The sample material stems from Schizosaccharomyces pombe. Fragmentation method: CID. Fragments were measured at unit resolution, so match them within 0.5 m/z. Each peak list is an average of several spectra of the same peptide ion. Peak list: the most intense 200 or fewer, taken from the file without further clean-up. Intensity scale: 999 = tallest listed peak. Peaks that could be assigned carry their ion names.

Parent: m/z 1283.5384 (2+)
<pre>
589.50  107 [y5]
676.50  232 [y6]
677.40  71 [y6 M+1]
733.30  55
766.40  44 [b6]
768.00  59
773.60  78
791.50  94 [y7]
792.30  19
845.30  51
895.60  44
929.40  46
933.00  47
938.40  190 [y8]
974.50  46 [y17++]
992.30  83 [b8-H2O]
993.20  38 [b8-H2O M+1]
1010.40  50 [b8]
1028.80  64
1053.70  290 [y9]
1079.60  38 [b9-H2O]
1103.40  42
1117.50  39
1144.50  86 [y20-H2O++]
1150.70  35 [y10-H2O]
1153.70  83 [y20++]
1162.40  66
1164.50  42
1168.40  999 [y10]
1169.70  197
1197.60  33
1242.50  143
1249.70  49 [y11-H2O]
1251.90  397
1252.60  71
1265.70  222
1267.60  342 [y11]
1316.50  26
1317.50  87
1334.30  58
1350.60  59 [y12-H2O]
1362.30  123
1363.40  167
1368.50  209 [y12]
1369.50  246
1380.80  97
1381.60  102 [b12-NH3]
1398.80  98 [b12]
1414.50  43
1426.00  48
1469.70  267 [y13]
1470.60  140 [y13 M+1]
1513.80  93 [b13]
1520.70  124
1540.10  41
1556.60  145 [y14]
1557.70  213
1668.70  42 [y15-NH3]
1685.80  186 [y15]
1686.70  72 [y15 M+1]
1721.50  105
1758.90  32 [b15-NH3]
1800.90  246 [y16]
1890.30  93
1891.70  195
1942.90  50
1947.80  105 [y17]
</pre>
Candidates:
#1 LM[Oxidation]QETM[Oxidation]DESTTVDDFDSLVDDK | 0.99
Modifications: oxidation on M2 and oxidation on M6 | Molecular formula: C104H164N24O47S2 | Theoretical neutral mass: 2565.0622 Da | Share of listed intensity explained: 58% | Source protein: Probable importin c550.11 (SPCC550.11, O59809) | Residues: 598-619 | Order not shown by the fragments: L1-M2, Q3-T5, L18-K22